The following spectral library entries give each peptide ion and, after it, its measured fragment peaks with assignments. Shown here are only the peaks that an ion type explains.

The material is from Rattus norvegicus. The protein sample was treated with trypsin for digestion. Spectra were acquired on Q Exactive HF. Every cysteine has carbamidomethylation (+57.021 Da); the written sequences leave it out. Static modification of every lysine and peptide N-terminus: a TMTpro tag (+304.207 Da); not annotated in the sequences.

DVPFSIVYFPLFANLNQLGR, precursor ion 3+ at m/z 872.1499
1651.892=31 = y14
1552.826=170 = y13
1389.764=219 = y12
1372.745=54 = b9
1242.694=1000 = y11
1225.674=150 = b8
1197.688=16 = a8
1145.642=117 = y10
1062.615=287 = b7
1032.557=243 = y9
1015.531=14 = y9-17
963.546=324 = b6
945.535=307 = b6-18
935.551=51 = a6
885.489=194 = y8
868.464=13 = y8-17
850.462=531 = b5
832.451=752 = b5-18
822.466=33 = a5
814.452=126 = y7
797.425=17 = y7-17
763.430=160 = b4
735.437=14 = a4
700.410=43 = y6
656.376=16 = int(PLFANL)
616.362=109 = b3
587.325=65 = y5
570.299=12 = y5-17
543.292=13 = int(PLFAN)
519.309=351 = b2
491.315=19 = a2
429.249=17 = int(PLFA)
420.241=78 = b1
358.212=37 = int(FPL)
345.224=26 = y3
332.157=22 = int(PFS)
314.150=96 = int(PFS-18)
263.139=20 = int(VY)
245.128=19 = int(PF)
235.144=20 = int(VY-28)
232.140=38 = y2
217.133=13 = int(PF-28)
211.144=64 = int(PL)
183.149=83 = int(PL-28)
175.119=21 = y1
136.076=121 = Y immonium
120.081=73 = F immonium
Est. probability: 99%